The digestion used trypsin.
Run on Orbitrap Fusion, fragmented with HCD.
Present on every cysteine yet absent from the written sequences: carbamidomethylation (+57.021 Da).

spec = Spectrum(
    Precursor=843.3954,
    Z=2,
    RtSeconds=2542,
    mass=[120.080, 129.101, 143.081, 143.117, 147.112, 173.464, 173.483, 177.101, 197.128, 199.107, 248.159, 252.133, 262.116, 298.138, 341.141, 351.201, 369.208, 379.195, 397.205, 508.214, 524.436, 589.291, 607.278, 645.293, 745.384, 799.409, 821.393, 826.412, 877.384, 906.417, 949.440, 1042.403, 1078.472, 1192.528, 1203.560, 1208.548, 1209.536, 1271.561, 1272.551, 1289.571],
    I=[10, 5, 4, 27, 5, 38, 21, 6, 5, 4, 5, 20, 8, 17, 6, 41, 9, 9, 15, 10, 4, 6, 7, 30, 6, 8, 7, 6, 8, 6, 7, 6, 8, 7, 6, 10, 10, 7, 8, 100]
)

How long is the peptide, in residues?
It has 15 residues.

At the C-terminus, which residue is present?
Lysine, symbol K.

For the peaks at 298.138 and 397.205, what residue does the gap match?
With a residue mass of 99.068, valine (V) matches the gap of 99.067.

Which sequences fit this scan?
EPAVPNEEESNIETK
ID confidence: 0.99

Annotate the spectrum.
y1-H2O 129.101, y1 147.112, VP internal 197.128, a2 199.107, y2 248.159, b3 298.138, PNE internal 341.141, a4 369.208, b4-H2O 379.195, b4 397.205, y11^2 645.293, y8 949.440, y9 1078.472, y10 1192.528, y11-H2O 1271.561, y11-NH3 1272.551, y11 1289.571

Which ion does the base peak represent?
m/z 1289.571: y11, the last 11 residues (PNEEESNIETK), charge 1+.

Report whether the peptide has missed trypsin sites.
Zero.

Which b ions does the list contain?
b3 and b4.